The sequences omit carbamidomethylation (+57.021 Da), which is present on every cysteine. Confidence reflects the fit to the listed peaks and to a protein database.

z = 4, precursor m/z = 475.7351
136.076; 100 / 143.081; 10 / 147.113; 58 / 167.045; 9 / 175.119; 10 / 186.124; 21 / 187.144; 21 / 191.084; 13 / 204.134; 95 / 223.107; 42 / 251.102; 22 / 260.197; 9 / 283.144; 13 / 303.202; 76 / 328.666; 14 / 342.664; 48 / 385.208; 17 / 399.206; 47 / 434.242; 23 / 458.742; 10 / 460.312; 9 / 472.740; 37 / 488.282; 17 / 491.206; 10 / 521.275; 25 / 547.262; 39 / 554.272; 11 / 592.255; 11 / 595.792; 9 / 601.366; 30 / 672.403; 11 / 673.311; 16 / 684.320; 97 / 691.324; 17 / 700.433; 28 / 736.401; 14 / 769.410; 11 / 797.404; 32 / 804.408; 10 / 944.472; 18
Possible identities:
* QRFDHIFYTGNSMVGK (confidence 99%)
Molecular formula: C85H126N24O24S
Precursor mass error: +0.8 ppm
Explained intensity: 67%
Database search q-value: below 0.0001
Protein match: Aldehyde dehydrogenase family 3 member A2 (aldh3a2b, A0A8C4D9H3)
Precursor neutral mass: 1898.911 Da
Order not shown by the fragments: Q1-D4, T9-N11
Fragment ions:
136.076  Imm-Y
147.113  y1
186.124  y2-H2O
204.134  y2
303.202  y3
342.664  b5(2+)
399.206  b6(2+)
434.242  y4
472.740  b7(2+)
521.275  y5
547.262  b4
554.272  b8(2+)
595.792  b9-H2O(2+)
684.320  b5
769.410  a6
797.404  b6
944.472  b7

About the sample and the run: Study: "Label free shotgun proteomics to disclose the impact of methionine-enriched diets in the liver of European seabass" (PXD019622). Species of origin: Dicentrarchus labrax. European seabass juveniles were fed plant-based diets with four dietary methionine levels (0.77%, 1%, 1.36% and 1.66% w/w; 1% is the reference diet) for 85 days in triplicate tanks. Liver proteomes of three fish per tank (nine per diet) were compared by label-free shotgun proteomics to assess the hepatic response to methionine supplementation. Conditions of this sample: material: liver; time: 85 days of feeding. Cleavage enzyme: trypsin. MS instrument: Q Exactive.